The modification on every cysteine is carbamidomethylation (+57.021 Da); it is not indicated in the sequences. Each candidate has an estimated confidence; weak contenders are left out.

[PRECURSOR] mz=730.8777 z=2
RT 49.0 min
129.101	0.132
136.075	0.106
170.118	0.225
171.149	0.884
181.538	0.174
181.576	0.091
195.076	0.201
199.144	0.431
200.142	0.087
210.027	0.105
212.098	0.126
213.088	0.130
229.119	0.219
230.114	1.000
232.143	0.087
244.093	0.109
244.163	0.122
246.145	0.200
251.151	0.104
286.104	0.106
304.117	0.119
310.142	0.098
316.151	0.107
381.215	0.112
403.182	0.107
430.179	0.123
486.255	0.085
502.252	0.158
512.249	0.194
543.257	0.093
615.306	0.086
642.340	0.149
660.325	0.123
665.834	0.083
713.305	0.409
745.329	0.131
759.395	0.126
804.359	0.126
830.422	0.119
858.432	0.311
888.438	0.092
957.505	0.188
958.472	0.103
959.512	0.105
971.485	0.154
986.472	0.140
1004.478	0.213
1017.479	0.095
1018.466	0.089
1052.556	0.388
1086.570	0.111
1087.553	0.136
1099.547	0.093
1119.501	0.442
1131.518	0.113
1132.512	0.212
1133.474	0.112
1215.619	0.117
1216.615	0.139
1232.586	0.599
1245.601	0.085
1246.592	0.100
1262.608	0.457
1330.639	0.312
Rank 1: VVSSEVKEVEENI
Est. probability: 90%
PTMs: none | Theoretical neutral mass: 1459.7406 Da | Mass error: +0.2 ppm | Intensity explained: 28% | Protein match: Keratin, type I cytoskeletal 20 (KRT20, P35900) | Residues whose order the peaks leave open: S3-E5, V6-E10, N12-I13
Matched peaks: 171.15 = a2, 1262.61 = y11, 199.14 = b2, 229.12 = y2-NH3, 246.15 = y2, 502.25 = b5, 1216.62 = b11 13C, 304.12 = SSE internal, 1215.62 = b11, 1086.57 = b10, 316.15 = SEV internal, 403.18 = VSSE internal, 286.10 = SSE-H2O internal, 959.51 = y8, 486.26 = EVKE internal
Likely interfering peptide: TQIDSLYEHIQD (2+), giving 230.11 = b2, 512.25 = y4, 804.36 = y6, 1119.50 = y9, 1232.59 = y10

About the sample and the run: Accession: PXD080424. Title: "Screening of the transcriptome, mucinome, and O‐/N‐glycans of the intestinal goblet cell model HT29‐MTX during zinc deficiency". This one is from Homo sapiens. Digested with trypsin. Tandem mass spectra were obtained on Orbitrap Eclipse by means of HCD fragmentation.